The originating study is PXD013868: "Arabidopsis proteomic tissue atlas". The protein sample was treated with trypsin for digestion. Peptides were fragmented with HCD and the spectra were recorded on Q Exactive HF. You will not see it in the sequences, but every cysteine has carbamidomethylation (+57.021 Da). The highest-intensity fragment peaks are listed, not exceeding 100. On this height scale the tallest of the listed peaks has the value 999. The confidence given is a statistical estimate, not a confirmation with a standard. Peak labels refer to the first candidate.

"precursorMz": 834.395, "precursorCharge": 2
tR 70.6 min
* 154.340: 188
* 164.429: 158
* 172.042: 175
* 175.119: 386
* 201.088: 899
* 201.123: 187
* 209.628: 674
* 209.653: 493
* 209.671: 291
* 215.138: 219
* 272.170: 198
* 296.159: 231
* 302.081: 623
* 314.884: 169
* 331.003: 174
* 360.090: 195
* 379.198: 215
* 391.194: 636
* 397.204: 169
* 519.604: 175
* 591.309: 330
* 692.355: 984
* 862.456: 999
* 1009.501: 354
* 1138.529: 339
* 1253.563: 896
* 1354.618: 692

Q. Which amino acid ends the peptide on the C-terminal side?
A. Arginine, written R.

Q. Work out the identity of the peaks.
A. 175.119 = y1; 391.194 = y3; 591.309 = y5; 692.355 = y6; 862.456 = y8; 1009.501 = y9; 1138.529 = y10; 1253.563 = y11; 1354.618 = y12; 201.088 = b2; 296.159 = b3-H2O; 397.204 = b4-H2O; 201.123 = internal-SL; 215.138 = internal-LT

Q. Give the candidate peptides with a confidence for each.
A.
1) EALTDEM[Oxidation]GLTSLTDR [very strong, 99%]

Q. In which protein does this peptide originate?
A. ADP-ribosylation factor-like protein 8a (ARL8A, Q8VY57), residues 140 to 154; it is shared, with other genes numbering 1.

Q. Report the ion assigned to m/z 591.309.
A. m/z 591.309 represents y5, namely the last 5 residues (SLTDR), charge 1+.

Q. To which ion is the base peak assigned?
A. Ion: y8. m/z: 862.456. Corresponds to the last 8 residues (GLTSLTDR), charge 1+.

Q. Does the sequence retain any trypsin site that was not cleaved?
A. None present.